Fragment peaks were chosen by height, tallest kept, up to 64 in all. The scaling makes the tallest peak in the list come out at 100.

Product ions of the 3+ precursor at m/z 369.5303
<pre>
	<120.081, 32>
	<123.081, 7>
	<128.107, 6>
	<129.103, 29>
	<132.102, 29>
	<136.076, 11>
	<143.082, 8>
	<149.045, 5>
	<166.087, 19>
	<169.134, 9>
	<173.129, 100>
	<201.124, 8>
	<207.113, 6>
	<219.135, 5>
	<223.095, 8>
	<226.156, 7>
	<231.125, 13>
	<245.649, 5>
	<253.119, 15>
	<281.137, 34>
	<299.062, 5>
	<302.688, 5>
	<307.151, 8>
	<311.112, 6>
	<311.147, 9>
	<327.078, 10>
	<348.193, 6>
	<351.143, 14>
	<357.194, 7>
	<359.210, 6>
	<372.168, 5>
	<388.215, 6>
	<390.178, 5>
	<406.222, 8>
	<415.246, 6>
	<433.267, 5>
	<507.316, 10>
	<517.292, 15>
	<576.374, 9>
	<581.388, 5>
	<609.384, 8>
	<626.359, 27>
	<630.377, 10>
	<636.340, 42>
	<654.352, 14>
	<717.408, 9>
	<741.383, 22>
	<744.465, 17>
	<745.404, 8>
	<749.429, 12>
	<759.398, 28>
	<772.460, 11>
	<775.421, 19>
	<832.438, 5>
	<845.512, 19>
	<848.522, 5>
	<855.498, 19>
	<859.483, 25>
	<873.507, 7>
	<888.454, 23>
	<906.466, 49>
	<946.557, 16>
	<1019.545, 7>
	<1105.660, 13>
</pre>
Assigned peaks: imm. F 120.08, y1 166.09, a2 173.13, b2 201.12, y2 253.12, b6++ 359.21, y3-H2O 372.17, y6++ 388.22, y3 390.18, int(MTRK) 517.29, b6 717.41, y6 775.42, y7-H2O 888.45, y7 906.47, y8 1019.55
Putative peptide: SLMTRKHSF
Confidence in the match: 99%
Precursor mass error: -1.1 ppm; Bonds covered: 6 of 8; Protein: Kelch-like protein 11 (KLHL11, Q9NVR0); Protein positions: 438-446

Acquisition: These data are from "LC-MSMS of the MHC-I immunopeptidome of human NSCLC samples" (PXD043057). The sample was prepared from Homo sapiens. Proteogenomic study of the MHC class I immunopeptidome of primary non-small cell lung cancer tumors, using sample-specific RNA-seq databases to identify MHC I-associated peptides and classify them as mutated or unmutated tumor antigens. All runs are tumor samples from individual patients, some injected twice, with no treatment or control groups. Experimental condition: material: lung tumor tissue; clinical group: non-small cell lung carcinoma; extract: MHC class I immunoprecipitation (W6/32), eluted peptides. Note that the peptides were measured with no protease digestion. MS used: orbitrap.